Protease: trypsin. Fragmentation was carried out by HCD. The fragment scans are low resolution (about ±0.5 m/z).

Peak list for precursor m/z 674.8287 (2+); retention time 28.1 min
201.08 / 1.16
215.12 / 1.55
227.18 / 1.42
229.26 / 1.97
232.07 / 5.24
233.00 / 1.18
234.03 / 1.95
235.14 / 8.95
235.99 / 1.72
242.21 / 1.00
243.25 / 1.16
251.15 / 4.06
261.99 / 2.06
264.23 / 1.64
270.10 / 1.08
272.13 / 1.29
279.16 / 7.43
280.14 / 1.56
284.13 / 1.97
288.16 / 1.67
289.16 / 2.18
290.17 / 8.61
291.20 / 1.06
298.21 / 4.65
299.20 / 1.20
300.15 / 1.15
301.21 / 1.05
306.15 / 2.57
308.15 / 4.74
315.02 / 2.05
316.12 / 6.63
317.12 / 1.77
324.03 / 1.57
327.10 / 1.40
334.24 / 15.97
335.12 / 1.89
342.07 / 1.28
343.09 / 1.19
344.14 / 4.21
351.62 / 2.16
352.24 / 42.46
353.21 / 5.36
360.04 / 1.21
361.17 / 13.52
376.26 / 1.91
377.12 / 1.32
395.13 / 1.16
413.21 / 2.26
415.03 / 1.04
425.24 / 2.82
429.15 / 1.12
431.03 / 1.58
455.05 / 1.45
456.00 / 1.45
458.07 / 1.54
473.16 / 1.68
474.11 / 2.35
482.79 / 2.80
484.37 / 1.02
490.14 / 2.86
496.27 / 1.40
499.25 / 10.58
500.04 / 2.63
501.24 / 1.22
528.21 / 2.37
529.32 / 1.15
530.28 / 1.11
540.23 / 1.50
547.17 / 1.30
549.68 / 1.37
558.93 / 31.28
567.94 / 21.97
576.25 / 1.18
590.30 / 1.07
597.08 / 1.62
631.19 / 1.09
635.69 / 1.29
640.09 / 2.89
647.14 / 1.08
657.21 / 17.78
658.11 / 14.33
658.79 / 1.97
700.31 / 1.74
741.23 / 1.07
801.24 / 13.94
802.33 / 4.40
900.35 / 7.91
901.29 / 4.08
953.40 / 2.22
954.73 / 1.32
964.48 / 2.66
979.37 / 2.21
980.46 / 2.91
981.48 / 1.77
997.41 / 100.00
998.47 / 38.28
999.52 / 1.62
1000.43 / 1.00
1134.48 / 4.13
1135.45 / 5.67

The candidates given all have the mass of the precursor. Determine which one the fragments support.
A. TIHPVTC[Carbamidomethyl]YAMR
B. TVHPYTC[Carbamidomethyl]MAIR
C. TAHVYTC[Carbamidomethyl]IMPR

Chosen: A (TIHPVTC[Carbamidomethyl]YAMR). Matching b and y ions: 12 for A, 6 for B and 2 for C.

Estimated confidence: secure, 99%
Interpreted peaks:
m/z 289.16: y2-NH3
m/z 306.15: y2
m/z 334.24: b3-H2O
m/z 352.24: b3
m/z 353.21: b3+i
m/z 499.25: y8(2+)
m/z 558.93: y9-H2O(2+)
m/z 567.94: y9(2+)
m/z 801.24: y6
m/z 802.33: y6+i
m/z 900.35: y7
m/z 901.29: y7+i
m/z 979.37: y8-H2O
m/z 980.46: y8-NH3
m/z 981.48: y8-NH3+i
m/z 997.41: y8
m/z 998.47: y8+i
m/z 1134.48: y9